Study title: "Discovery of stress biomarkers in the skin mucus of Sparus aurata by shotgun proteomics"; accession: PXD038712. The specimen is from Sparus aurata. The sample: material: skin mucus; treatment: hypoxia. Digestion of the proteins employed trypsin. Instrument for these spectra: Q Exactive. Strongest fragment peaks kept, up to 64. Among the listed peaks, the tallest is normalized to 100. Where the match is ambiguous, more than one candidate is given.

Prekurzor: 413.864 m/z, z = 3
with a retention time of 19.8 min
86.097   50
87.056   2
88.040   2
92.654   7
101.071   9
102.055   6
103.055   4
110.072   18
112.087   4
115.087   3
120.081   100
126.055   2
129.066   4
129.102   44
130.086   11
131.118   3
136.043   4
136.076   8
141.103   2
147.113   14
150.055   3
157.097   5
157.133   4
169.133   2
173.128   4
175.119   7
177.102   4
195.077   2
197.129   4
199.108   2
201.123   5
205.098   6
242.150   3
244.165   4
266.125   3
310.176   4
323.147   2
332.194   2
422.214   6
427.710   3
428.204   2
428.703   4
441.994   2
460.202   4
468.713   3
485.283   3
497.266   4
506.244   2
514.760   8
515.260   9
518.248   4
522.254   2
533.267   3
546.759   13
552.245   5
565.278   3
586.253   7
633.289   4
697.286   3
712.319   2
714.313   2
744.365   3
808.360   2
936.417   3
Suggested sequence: FGVQQDRM(ox)DK, 0.99
Modified residues: oxidation on M8
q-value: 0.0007
Organism: Sparus aurata
Residues whose order the peaks leave open: Q5-D6, R7-D9
Peak annotations: imm(D) at 88.040, imm(Q) at 101.071, imm(R-NH3) at 112.087, imm(F) at 120.081, y1-H2O at 129.102, y1-NH3 at 130.086, y1 at 147.113, a2 at 177.102, b2 at 205.098, y7-NH3++ at 460.202, y7++ at 468.713, y9-CH4SO++ at 514.760, y9-CH4SO++ iso1 at 515.260, y8++ at 518.248, y9++ at 546.759, y4 at 565.278, y6-CH4SO at 744.365, y6 at 808.360, y7 at 936.417